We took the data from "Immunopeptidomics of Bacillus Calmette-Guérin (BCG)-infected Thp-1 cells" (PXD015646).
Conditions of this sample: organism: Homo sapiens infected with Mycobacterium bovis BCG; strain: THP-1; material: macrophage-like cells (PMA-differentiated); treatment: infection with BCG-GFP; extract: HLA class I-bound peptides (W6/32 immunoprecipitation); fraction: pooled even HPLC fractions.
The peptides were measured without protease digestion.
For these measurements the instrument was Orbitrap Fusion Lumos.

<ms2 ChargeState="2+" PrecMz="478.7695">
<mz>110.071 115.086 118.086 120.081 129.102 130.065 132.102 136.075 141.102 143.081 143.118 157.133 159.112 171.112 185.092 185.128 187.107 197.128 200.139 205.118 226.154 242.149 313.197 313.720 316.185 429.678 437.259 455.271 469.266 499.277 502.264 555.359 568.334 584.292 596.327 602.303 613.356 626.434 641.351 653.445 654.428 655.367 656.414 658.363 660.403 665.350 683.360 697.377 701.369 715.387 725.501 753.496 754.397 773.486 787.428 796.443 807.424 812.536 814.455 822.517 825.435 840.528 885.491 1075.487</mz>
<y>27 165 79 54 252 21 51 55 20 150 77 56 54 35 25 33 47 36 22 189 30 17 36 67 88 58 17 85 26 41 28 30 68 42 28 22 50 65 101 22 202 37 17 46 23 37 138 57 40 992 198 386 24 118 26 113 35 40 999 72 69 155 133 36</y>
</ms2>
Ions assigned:
| m/z | ion |
|---|---|
| 132.102 | y1 +L |
| 316.185 | y3 +PS |
| 502.264 | y4 +W |
| 658.363 | y5 +R |
| 715.387 | y6 +G |
| 814.455 | y7 +V |
| 885.491 | y8 +A |
| 143.081 | b2 +AA |
| 242.149 | b3 +V |
| 455.271 | b5 +GR |
| 641.351 | b6 +W |
| 825.435 | b8 +PS |
| 697.377 | y6-H2O |
| 796.443 | y7-H2O |
| 437.259 | b5-H2O |
| 807.424 | b8-H2O |
| 115.086 | a2 |
| 613.356 | a6 |
| 143.118 | AV-CO internal |
| 171.112 | AV internal |
| 185.092 | PS internal |
| 313.197 | VGR internal |
| 499.277 | VGRW internal |
ID: AAVGRWPSL
Confidence in the match: confident, 99%
Calculated mass: 955.5240 Da
Intensity explained: 54%
Source protein: Lysosomal-trafficking regulator (LYST, Q99698)
Order taken from the database: P7-S8